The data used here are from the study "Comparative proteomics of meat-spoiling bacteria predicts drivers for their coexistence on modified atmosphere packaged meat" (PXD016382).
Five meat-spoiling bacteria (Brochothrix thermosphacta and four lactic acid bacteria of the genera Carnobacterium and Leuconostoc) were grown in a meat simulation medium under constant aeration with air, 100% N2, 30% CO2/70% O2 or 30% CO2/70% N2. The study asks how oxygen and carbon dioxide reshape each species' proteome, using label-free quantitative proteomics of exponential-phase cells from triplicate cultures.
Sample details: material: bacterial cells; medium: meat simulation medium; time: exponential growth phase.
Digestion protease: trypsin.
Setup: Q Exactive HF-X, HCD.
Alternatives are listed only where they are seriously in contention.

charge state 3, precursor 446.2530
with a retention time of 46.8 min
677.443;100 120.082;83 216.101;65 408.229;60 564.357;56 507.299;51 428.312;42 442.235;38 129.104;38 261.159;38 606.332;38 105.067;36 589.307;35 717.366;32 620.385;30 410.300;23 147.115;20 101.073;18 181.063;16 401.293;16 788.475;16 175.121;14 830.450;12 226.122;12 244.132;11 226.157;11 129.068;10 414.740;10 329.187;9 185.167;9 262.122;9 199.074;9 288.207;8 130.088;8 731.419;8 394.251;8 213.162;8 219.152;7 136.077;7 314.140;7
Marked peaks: 101.073 is imm(Q); 105.067 is b_2-NH3++; 120.082 is imm(F); 129.104 is y_1-H2O; 130.088 is y_1-NH3; 147.115 is y_1; 185.167 is int. LV-CO; 213.162 is int. LV; 226.157 is b_2; 244.132 is y_2-NH3; 261.159 is y_2; 262.122 is int. FN; 314.140 is int. PTD; 408.229 is y_3; 442.235 is b_4; 507.299 is y_4; 589.307 is b_5; 620.385 is y_5; 717.366 is b_6; 731.419 is y_6-NH3; 830.450 is b_7
First choice: KPTDFQLVFNK - firm, 99%
PTMs: none
Monoisotopic mass: 1335.7187 Da
Error: +13.8 ppm
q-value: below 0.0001
Protein's organism: Leuconostoc gelidum
Precursor neutral mass: 1335.737 Da
Likely also present: SQLYLLR [z=2] - 175.121 is y_1; 216.101 is b_2; 288.207 is y_2; 329.187 is b_3; 401.293 is y_3; 564.357 is y_4; 677.443 is y_5